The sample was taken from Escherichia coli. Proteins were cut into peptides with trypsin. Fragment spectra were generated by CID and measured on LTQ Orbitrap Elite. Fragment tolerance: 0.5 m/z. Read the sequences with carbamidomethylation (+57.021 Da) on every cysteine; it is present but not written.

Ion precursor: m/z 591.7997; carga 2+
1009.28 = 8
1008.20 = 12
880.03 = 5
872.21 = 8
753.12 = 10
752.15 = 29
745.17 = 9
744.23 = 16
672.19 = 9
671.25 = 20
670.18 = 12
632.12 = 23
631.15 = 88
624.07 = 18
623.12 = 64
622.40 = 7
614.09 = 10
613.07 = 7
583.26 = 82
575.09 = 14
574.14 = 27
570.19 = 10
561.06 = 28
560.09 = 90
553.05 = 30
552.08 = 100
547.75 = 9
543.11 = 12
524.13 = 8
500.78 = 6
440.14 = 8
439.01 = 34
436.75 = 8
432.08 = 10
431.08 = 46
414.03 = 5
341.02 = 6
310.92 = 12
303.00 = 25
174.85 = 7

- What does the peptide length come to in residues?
  Number of residues: 10.

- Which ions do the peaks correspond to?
  y1: 174.85
y2: 303.00
b3: 310.92
y3-NH3: 414.03
y3: 431.08
y3 isotope: 432.08
y7^2: 436.75
b4: 439.01
b4 isotope: 440.14
y8^2: 500.78
a5: 524.13
y4-NH3: 543.11
b5: 552.08
b5 isotope: 553.05
y4: 560.09
y4 isotope: 561.06
y5-H2O: 613.07
y5-NH3: 614.09
b6: 623.12
b6 isotope: 624.07
y5: 631.15
y5 isotope: 632.12
y6: 744.23
y6 isotope: 745.17
b7: 752.15
b7 isotope: 753.12
y7: 872.21
b9: 1008.20
b9 isotope: 1009.28

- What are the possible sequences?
  1) [-17.0265]-QAQQLAEQQR: 0.99

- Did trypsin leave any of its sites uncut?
  Missed sites: 0.

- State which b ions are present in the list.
  b3, b4, b5, b6, b7 and b9.

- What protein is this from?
  Cell division protein FtsN (ftsN, P29131), residues 158 to 167.